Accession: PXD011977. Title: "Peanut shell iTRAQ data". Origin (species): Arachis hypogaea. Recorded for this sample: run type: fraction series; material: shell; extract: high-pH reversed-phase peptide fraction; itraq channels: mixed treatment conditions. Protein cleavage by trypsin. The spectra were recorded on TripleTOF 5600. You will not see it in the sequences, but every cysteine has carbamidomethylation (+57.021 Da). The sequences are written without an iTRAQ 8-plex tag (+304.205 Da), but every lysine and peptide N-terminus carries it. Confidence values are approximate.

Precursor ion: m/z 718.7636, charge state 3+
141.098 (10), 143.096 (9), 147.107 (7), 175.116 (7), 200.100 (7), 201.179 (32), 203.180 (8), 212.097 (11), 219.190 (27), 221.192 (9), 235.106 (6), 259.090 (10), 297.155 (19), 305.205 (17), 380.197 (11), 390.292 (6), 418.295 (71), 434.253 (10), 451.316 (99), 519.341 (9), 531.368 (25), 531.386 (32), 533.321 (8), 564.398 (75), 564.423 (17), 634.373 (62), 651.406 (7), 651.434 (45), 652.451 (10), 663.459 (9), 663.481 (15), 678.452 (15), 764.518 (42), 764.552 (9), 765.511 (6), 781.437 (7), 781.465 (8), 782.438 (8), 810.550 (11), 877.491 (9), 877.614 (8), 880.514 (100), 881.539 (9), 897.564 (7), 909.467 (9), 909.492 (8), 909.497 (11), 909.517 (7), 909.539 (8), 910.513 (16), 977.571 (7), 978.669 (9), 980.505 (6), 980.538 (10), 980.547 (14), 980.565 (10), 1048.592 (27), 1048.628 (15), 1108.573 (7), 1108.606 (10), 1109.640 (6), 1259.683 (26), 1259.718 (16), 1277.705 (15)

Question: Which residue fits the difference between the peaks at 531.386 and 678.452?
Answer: Observed difference: 147.066. Matching residue: phenylalanine (F). Residue mass: 147.068.

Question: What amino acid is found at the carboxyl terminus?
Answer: Lysine (K).

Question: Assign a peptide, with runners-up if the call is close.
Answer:
  LIFSDPAQTLISLK, confident

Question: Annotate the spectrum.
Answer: 235.106 int(FS), 297.155 int(PAQ), 418.295 b1, 451.316 y1, 531.386 b2, 564.398 y2, 651.434 y3, 678.452 b3, 764.518 y4, 877.614 y5, 880.514 b5, 977.571 b6, 978.669 y6, 1048.592 b7, 1259.683 b9-H2O, 1277.705 b9

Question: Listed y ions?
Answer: y1, y2, y3, y4, y5 and y6.